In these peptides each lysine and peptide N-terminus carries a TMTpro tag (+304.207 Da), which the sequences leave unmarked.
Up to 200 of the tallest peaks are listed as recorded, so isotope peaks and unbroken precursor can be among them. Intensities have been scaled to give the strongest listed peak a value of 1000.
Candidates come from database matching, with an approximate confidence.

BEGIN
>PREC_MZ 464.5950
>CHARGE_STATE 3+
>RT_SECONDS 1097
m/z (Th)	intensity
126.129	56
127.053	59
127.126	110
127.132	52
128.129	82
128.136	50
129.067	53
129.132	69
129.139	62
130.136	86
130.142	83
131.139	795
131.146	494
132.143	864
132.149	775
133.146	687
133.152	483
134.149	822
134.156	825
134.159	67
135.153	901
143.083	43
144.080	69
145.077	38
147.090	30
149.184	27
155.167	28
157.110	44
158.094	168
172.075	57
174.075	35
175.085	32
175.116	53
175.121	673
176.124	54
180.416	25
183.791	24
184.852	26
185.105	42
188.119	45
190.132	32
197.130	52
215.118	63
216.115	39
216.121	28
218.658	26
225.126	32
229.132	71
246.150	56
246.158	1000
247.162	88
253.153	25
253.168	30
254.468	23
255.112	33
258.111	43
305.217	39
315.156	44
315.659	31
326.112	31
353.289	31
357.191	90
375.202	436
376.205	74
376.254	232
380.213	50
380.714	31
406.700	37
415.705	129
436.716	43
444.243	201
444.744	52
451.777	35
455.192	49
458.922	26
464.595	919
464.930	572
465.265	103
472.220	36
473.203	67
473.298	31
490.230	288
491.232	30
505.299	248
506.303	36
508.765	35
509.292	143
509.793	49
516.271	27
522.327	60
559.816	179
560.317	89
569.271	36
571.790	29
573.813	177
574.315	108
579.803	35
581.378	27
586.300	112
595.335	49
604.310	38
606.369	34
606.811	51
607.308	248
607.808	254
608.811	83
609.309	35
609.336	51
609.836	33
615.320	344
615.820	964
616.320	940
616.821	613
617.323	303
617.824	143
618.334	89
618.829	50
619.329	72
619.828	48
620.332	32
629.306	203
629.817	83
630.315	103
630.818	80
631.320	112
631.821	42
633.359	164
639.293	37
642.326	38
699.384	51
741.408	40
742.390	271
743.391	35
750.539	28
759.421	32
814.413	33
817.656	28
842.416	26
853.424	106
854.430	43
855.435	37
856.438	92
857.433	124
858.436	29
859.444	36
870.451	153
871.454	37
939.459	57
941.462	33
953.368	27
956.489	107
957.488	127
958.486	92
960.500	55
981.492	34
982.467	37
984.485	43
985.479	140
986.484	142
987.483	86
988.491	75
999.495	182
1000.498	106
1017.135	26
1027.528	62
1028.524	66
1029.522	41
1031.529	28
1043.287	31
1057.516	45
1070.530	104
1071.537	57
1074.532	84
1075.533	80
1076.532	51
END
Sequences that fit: {"AEQLRDEAR": "99%"}
PTMs: only the fixed ones; Precursor error: +10.2 ppm; Backbone bonds with an ion: 7 of 8; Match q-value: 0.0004; Order not fixed by the main ion series: L4-R5
Peaks accounted for: 175.121 -> y1 +R, 246.158 -> y2 +A, 375.202 -> y3 +E, 490.230 -> y4 +D, 759.421 -> y6 +LR, 380.213 -> y6 2+, 444.243 -> y7 2+ +Q, 508.765 -> y8 2+ +E, 376.254 -> b1 +A, 505.299 -> b2 +E, 633.359 -> b3 +Q, 451.777 -> b5 2+ +LR, 509.292 -> b6 2+ +D, 573.813 -> b7 2+ +E, 609.336 -> b8 2+ +A, 157.110 -> y1-H2O, 158.094 -> y1-NH3, 229.132 -> y2-NH3, 357.191 -> y3-H2O, 472.220 -> y4-H2O, 473.203 -> y4-NH3, 629.306 -> y5-NH3, 315.156 -> y5-NH3 2+, 741.408 -> y6-H2O, 742.390 -> y6-NH3, 870.451 -> y7-NH3, 999.495 -> y8-NH3, 458.922 -> prec-NH3 3+, 464.595 -> prec 3+, 258.111 -> int EQ, 305.217 -> intact tag, 126.129 -> tag reporter, 127.126 -> tag reporter, 127.132 -> tag reporter, 128.129 -> tag reporter, 128.136 -> tag reporter, 129.132 -> tag reporter, 129.139 -> tag reporter, 130.136 -> tag reporter, 130.142 -> tag reporter, 131.139 -> tag reporter, 131.146 -> tag reporter, 132.143 -> tag reporter, 132.149 -> tag reporter, 133.146 -> tag reporter, 133.152 -> tag reporter, 134.149 -> tag reporter, 134.156 -> tag reporter, 134.159 -> tag reporter, 135.153 -> tag reporter, 176.124 -> y1 isotope, 247.162 -> y2 isotope, 315.659 -> y5-NH3 2+ isotope, 376.205 -> y3 isotope, 380.714 -> y6 2+ isotope, 444.744 -> y7 2+ isotope, 464.930 -> prec 3+ isotope, 465.265 -> prec 3+ 2nd isotope, 491.232 -> y4 isotope, 506.303 -> b2 isotope, 509.793 -> b6 2+ isotope, 574.315 -> b7 2+ isotope, 609.836 -> b8 2+ isotope, 743.391 -> y6-NH3 isotope, 871.454 -> y7-NH3 isotope, 1000.498 -> y8-NH3 isotope

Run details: Origin (species): Mus musculus. Proteins were cut into peptides with trypsin. Spectra were recorded on Orbitrap Exploris 480 using HCD fragmentation.